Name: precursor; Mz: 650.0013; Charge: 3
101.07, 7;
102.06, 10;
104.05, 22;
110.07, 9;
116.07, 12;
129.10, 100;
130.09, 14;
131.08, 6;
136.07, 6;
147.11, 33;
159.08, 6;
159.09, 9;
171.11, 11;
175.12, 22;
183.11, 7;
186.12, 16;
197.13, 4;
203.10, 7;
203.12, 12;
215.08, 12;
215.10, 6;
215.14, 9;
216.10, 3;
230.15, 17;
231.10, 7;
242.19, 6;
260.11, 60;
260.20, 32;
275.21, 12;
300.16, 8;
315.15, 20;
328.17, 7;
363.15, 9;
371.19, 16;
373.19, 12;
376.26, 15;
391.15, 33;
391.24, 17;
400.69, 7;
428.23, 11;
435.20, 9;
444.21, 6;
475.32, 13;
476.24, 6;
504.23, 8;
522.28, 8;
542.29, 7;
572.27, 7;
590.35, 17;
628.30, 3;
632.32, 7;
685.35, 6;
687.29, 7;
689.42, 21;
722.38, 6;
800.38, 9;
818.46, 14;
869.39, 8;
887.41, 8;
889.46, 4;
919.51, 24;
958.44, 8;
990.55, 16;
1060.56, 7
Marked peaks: y1 +K at 147.11, y2 +K at 275.21, y3 +T at 376.26, y4 +V at 475.32, y5 +D at 590.35, y6 +V at 689.42, y7 +E at 818.46, y8 +T at 919.51, y9 +A at 990.55, y12 2+ +DSA at 632.32, b2 +IG at 171.11, b6 at 542.29, b7 +E[Methyl] at 685.35, b8 +D at 800.38, b8 2+ at 400.69, b9 +S at 887.41, b9 2+ at 444.21, b10 +A at 958.44, y1-H2O at 129.10, y1-NH3 at 130.09, b9-H2O at 869.39, b9-H2O 2+ at 435.20, immonium E at 102.06
Top candidate: IGKGDAE[Methyl]DSAATEVDVTKK (leaning, 80%); else another sequence or form (doubtful, 20%)
Precursor neutral mass: 1946.982 Da

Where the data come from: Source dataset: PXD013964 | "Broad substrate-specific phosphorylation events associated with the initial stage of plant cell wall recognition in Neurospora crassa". Sample from Neurospora crassa. The protein sample was treated with trypsin for digestion. Which instrument? Q Exactive.